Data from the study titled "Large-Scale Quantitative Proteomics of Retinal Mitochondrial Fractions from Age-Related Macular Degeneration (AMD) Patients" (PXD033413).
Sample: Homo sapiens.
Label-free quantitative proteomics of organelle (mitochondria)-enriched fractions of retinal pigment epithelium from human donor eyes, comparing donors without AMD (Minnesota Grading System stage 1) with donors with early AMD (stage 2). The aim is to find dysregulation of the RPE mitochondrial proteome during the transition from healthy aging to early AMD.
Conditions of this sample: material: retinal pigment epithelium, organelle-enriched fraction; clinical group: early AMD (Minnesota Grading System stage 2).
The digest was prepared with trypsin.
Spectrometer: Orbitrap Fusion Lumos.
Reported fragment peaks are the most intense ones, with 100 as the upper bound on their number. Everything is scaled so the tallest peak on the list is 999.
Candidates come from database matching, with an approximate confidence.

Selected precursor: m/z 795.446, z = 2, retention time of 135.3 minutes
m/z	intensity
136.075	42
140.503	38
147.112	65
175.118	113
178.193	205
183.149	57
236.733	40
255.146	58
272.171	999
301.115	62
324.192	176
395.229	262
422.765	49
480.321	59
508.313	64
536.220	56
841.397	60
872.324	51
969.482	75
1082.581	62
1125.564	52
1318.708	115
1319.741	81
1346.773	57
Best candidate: [Gln->pyro-Glu]-QLVAILKEDLPDPR
Confidence: high
Chemical formula: C72H120N18O22
Matched intensity: 69%
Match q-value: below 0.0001
Source protein: Cone cGMP-specific 3',5'-cyclic phosphodiesterase subunit alpha' (PDE6C, P51160)
Residues: 489-502
Protein's organism: Homo sapiens
Precursor neutral mass: 1588.877 Da
Order not shown by the fragments: Q1-V3, E8-D12
Peaks accounted for: y2 (272.171), b4 (395.229), b3 (324.192), b12 (1318.708), y1 (175.118), y8 (969.482), b5 (508.313), y9 (1082.581), y7 (841.397), y2-NH3 (255.146)